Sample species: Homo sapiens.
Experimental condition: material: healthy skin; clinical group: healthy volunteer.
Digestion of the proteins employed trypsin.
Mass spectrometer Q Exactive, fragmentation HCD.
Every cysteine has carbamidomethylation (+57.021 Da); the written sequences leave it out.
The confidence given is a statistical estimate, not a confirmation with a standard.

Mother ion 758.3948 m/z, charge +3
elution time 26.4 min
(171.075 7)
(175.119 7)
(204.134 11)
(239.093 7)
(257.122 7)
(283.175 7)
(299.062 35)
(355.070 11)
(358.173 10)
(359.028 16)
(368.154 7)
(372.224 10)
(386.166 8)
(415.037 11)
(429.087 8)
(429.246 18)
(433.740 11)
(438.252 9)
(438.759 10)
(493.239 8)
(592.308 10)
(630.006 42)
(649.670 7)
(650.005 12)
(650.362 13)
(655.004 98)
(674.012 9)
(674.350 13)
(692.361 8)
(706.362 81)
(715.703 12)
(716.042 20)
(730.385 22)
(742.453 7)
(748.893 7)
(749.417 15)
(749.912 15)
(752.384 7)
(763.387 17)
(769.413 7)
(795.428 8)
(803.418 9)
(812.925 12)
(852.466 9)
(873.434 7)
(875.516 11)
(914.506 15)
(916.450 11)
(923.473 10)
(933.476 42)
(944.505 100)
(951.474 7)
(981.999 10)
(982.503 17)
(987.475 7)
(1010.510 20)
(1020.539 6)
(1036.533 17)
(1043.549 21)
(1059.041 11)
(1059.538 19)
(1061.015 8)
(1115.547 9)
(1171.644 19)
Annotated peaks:
mz,ion
204.134,y2
372.224,y4
429.246,y5
769.413,y9
433.740,y10^2
1036.533,y12
803.418,y18^2
944.505,y21^2
715.703,y24^3
257.122,b4
386.166,b5
873.434,b20^2
951.474,b22^2
730.385,y16-H2O^2
368.154,b5-H2O
358.173,a5
752.384,parent-H2O^3
283.175,internal PGK
716.042,y24^3 isotope
Suggested sequence: GAAGEPGKAGERGVP[Oxidation]GPP[Oxidation]GAVGPAGK
Certainty: less likely
Precursor neutral mass: 2272.163 Da